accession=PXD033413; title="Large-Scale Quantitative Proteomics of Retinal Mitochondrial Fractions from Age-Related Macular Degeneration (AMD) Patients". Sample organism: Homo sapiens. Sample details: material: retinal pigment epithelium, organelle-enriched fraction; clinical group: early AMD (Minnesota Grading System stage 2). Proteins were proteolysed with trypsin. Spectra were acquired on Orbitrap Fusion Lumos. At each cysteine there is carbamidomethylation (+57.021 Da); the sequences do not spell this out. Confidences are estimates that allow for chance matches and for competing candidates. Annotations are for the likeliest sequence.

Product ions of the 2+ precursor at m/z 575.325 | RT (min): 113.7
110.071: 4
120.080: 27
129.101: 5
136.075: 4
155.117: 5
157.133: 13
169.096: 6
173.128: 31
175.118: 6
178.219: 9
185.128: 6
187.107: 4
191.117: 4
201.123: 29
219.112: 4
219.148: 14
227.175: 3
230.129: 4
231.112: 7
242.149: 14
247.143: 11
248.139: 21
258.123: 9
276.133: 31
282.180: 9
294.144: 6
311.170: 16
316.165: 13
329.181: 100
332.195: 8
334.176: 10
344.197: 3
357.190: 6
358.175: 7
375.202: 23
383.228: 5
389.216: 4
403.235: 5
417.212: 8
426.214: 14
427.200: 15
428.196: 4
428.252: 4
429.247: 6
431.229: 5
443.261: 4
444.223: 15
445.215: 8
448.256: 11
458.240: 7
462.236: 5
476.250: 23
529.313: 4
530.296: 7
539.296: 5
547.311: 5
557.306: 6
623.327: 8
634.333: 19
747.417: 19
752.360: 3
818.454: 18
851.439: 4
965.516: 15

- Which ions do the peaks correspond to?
  y(1)+ +R at 175.118, y(4)+ +CLV at 547.311, y(5)+ +S at 634.333, y(6)+ +I at 747.417, y(7)+ +A at 818.454, y(8)+ +F at 965.516, b(2)+ +AL at 185.128, b(3)+ +F at 332.195, b(4)+ +A at 403.235, a(2)+ at 157.133, imm(F) at 120.080

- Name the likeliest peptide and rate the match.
  #1 ALFAISCLVR - 99%

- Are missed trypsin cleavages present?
  Missed cleavages: none.

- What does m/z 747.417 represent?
  For m/z 747.417, the assignment is y(6)+: the last 6 residues (ISCLVR), charge 1+.

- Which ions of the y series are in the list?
  y1, y4, y5, y6, y7 and y8.